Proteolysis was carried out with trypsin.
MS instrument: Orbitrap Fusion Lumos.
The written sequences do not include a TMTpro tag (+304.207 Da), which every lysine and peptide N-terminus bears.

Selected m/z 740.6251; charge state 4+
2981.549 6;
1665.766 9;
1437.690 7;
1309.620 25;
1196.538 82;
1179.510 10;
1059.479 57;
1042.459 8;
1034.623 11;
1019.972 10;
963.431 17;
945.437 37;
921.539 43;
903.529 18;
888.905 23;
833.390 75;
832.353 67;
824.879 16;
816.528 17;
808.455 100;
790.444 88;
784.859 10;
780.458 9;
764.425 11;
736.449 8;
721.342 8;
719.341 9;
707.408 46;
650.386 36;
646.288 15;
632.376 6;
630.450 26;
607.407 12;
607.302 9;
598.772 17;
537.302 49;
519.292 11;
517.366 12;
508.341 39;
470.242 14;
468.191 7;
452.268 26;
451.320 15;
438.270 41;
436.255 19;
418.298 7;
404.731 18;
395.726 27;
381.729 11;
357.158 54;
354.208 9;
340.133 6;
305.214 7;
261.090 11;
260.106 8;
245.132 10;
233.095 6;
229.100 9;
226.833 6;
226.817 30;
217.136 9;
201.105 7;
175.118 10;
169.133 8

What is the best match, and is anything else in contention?
MTIGTILMEPMQIHNIGENNNER
Chance of being right: 0.99

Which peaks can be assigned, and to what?
175.118: y1, 201.105: internal-PM-CO, 217.136: internal-LM-CO, 229.100: internal-PM, 233.095: internal-ME-CO, 245.132: internal-LM, 260.106: internal-MQ, 261.090: internal-ME, 305.214: whole tag, 357.158: internal-PMQ, 436.255: b1, 470.242: internal-PMQI, 519.292: b2-H2O, 537.302: b2, 598.772: y10(2+), 607.302: internal-PMQIH, 632.376: b3-H2O, 646.288: y5, 650.386: b3, 707.408: b4, 719.341: y12(2+), 721.342: internal-PMQIHN, 780.458: a5, 784.859: y13(2+), 790.444: b5-H2O, 808.455: b5, 824.879: y14-NH3(2+), 832.353: y7, 833.390: y14(2+), 888.905: y15-H2O(2+), 903.529: b6-H2O, 921.539: b6, 945.437: y8, 963.431: y16(2+), 1019.972: y17(2+), 1034.623: b7, 1042.459: y9-NH3, 1059.479: y9, 1179.510: y10-NH3, 1196.538: y10, 1309.620: y11, 1437.690: y12, 1665.766: y14

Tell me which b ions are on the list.
b1, b2, b3, b4, b5, b6 and b7.

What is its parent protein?
ABC-type dipeptide transport system, ATPase component (dppD, Q6MNM5), residues 409 to 431.